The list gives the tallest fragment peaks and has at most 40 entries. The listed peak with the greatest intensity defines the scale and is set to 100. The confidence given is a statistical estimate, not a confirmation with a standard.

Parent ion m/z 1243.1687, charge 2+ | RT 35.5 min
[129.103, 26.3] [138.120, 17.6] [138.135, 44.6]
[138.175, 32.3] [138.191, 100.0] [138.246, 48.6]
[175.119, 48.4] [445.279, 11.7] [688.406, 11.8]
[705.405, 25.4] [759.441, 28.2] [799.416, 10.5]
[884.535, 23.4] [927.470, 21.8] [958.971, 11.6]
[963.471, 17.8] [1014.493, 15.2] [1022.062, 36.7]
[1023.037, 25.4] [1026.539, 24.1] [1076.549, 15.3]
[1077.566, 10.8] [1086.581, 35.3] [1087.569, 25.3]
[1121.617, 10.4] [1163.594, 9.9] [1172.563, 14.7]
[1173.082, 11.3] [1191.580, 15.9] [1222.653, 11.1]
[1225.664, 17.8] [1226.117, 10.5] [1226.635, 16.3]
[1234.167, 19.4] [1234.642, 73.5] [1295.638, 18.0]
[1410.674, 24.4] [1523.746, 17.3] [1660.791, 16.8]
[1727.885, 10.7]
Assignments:
  175.119 y1
  759.441 y7
  1163.594 y11
  1022.062 y19++
  1086.581 y20++
  1121.617 b10
  799.416 b15++
  1077.566 y20-H2O++
  927.470 b18-NH3++
  1234.167 parent-H2O++
  1234.642 parent-NH3++
Proposed sequence: AIEEPLRQIASNAGFEGSIVVER, probability 0.90
Calculated mass: 2484.2973 Da | Share of listed intensity explained: 32% | Bond coverage: 7 of 22 | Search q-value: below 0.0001 | Source protein: Chaperonin GroEL (groEL, Q72AL6) | Position in protein: 446-468 | Neutral mass: 2484.323 Da

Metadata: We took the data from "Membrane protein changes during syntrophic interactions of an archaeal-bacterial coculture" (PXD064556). Species listed for the study: Nitratidesulfovibrio vulgaris str. Hildenborough and Methanococcus maripaludis S2. Experimental condition: material: whole cells; medium: CCMA medium, anaerobic, 37 °C; time: stationary phase. Digestion protease: trypsin. MS instrument: Orbitrap Exploris 480 | fragmentation: HCD.